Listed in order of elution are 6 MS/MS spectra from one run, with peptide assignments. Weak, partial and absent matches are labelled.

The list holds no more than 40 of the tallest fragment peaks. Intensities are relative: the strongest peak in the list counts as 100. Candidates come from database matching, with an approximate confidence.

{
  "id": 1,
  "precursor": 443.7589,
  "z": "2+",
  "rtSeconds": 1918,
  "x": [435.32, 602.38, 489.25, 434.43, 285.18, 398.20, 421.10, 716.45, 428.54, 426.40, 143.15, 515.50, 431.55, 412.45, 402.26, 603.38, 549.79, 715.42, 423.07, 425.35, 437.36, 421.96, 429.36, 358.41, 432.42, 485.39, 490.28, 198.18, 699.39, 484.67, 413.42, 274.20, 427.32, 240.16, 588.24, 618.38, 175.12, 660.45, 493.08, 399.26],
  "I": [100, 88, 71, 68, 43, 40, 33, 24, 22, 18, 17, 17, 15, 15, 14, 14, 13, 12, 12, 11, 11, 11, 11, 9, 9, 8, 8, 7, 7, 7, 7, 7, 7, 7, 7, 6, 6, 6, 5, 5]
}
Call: (+57.02)-LNLSQVR
Estimated confidence: highly likely
Could also be: nothing close
Molecular formula: C37H67N13O12; Calculated monoisotopic mass: 885.5032 Da; Precursor error: +0.0 ppm; Explained intensity: 53%; Bond coverage: 6 of 6; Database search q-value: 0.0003
Explained peaks: 175.12: y1, 274.20: y2, 402.26: y3, 489.25: y4, 602.38: y5, 716.45: y6, 285.18: b2, 398.20: b3, 485.39: b4, 699.39: y6-17, 143.15: a1, 434.43: prec-18(2+), 399.26: b3+i, 490.28: y4+i, 603.38: y5+i

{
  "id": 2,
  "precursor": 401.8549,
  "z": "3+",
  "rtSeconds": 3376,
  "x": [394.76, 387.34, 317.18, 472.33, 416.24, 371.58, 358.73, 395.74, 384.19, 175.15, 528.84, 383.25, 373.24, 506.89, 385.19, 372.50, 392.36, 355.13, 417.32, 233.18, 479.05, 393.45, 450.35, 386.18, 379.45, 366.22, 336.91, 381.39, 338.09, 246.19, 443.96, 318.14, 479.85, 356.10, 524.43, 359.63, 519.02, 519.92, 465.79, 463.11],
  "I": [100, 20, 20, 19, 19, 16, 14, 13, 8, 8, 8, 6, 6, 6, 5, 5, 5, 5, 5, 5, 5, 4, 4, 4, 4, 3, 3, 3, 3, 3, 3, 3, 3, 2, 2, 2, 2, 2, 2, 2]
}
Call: FLIC(+57.02)TDVAAR with a calcium ion in place of two protons (+37.947 Da); the site is not settled
Estimated confidence: highly likely
Could also be: nothing close
Explained peaks: 175.15: y1, 246.19: y2, 317.18: y3, 416.24: y4, 472.33: y8(2+), 394.76: b6(2+), 233.18: a2, 417.32: y4+i

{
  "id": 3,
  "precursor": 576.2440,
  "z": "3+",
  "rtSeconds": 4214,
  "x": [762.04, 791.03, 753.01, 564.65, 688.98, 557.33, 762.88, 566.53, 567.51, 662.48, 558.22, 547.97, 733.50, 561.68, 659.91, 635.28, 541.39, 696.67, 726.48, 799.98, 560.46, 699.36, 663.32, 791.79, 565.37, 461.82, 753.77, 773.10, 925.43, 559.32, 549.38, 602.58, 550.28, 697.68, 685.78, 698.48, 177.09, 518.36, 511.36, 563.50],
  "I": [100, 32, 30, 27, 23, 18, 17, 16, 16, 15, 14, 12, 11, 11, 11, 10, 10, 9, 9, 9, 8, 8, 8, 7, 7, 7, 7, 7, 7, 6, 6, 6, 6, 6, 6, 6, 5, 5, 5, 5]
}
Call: GFGFVYFQSHDAADK plus a calcium ion in place of two protons (+37.947 Da), site not determined
Estimated confidence: highly likely
Could also be: nothing close
Explained peaks: 557.33: y5, 659.91: y11(2+), 762.04: y13(2+), 662.48: b11(2+), 791.03: b14(2+), 753.01: y13-18(2+), 688.98: b12-18(2+), 177.09: a2, 733.50: y12(2+) or b13(2+)

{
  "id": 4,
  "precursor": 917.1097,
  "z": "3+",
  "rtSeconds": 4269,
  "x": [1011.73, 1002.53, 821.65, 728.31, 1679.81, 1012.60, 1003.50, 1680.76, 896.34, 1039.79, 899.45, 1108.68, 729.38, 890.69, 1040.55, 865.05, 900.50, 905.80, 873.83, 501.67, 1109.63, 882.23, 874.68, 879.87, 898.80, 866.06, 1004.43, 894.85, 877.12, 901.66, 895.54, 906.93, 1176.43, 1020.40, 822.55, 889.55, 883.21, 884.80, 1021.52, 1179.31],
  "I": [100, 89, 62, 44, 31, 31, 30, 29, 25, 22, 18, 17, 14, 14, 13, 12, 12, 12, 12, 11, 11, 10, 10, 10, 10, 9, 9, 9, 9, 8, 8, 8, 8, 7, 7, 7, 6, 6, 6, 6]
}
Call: (+57.02)-LLDSLEPPGEPGPSTSIPENDTVDGR
Estimated confidence: less likely
Could also be: nothing close
Explained peaks: 1002.53: y9, 501.67: y9(2+), 821.65: y16(2+), 1011.73: y20(2+), 1176.43: y23(2+), 728.31: b6, 1108.68: b10, 877.12: y17-18(2+), 729.38: b6+i, 1003.50: y9+i, 1109.63: b10+i

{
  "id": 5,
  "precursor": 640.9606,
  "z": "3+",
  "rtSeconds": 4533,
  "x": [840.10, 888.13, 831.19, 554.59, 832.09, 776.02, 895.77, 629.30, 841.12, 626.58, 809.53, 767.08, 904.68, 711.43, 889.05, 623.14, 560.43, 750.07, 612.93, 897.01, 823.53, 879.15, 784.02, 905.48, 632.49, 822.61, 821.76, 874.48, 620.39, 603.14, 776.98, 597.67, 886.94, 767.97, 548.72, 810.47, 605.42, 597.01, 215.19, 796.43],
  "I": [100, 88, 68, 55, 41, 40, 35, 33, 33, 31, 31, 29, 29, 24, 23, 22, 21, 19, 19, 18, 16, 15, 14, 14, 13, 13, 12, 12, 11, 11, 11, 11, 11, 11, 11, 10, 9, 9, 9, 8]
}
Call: no peptide assigned

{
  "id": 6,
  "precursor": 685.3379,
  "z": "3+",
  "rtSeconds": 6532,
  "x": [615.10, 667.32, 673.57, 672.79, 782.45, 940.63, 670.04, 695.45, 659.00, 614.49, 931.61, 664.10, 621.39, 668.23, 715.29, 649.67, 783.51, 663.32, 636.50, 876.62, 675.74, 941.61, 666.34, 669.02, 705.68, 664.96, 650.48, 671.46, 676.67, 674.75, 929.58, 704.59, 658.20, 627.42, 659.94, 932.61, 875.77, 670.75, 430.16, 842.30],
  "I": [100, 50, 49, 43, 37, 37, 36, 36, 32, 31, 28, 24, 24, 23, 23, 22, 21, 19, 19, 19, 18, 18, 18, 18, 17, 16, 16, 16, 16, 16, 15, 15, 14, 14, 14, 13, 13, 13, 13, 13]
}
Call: (+57.02)-ATENDIYNFFSPLNPVR
Estimated confidence: less likely
Could also be: ATEND(+57.02)IYNFFSPLNPVR (less likely); ATE(+57.02)NDIYNFFSPLNPVR (less likely)
Localization is not certain.
Explained peaks, assuming the first: 695.45: y6, 782.45: y7, 929.58: y8, 842.30: b14(2+), 940.63: b16(2+), 671.46: b11-18(2+), 931.61: b16-18(2+), 783.51: y7+i

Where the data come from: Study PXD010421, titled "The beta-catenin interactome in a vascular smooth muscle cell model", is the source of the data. Species: Rattus norvegicus. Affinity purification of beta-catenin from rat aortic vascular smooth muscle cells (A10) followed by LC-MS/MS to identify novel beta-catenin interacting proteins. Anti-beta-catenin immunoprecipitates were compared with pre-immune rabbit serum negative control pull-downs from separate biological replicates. Conditions of this sample: strain: A10 (ATCC CRL-1476); material: aortic vascular smooth muscle cells; medium: high glucose DMEM with 10% fetal bovine serum; treatment: anti-beta-catenin antibody pull-down; extract: immunoprecipitate eluate. Protease for the digest: trypsin. Fragmentation was carried out by CID, with LTQ Orbitrap Elite as the instrument. Low-resolution MS/MS; allow 0.5 m/z on fragment masses.